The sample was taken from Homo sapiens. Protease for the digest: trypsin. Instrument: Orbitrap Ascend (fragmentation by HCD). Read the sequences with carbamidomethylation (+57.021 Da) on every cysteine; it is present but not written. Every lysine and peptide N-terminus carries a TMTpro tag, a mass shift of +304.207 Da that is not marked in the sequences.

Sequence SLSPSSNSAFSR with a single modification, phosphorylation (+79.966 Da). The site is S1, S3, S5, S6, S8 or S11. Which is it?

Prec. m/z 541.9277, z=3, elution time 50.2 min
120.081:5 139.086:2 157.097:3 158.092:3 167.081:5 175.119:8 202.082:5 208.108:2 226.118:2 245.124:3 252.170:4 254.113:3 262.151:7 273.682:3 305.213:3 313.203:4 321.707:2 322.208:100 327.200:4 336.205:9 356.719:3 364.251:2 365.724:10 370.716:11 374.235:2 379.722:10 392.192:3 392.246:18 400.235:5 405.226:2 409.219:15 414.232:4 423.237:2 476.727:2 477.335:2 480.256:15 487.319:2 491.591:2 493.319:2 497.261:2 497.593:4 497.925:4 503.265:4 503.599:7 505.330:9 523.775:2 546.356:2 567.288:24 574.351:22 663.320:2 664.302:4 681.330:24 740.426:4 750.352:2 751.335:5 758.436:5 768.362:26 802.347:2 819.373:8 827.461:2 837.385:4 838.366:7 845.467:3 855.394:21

Fits S3, not S1: b1+ at 392.246 and b2+ at 505.330. Fits S3, not S5: y9++ at 476.727 and y8+ at 855.394. y9++ at 476.727, y7+ at 768.362 and y8+ at 855.394 can be matched with the modification on S3, but not with it on S6. So it is S3: SLS(+79.97)PSSNSAFSR.

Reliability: very high
Fragment ions: {"175.119": "y1+", "262.151": "y2+", "409.219": "y3+", "480.256": "y4+", "567.288": "y5+", "681.330": "y6+", "768.362": "y7+", "855.394": "y8+", "476.727": "y9++", "392.246": "b1+", "505.330": "b2+", "158.092": "y1-NH3+", "245.124": "y2-NH3+", "392.192": "y3-NH3+", "663.320": "y6-H2O+", "664.302": "y6-NH3+", "750.352": "y7-H2O+", "751.335": "y7-NH3+", "837.385": "y8-H2O+", "838.366": "y8-NH3+", "487.319": "b2-H2O+", "574.351": "b3-H3PO4+", "758.436": "b5-H3PO4+", "845.467": "b6-H3PO4+", "364.251": "a1+", "477.335": "a2+", "202.082": "internal-SN", "120.081": "immonium F", "305.213": "cleaved tag"}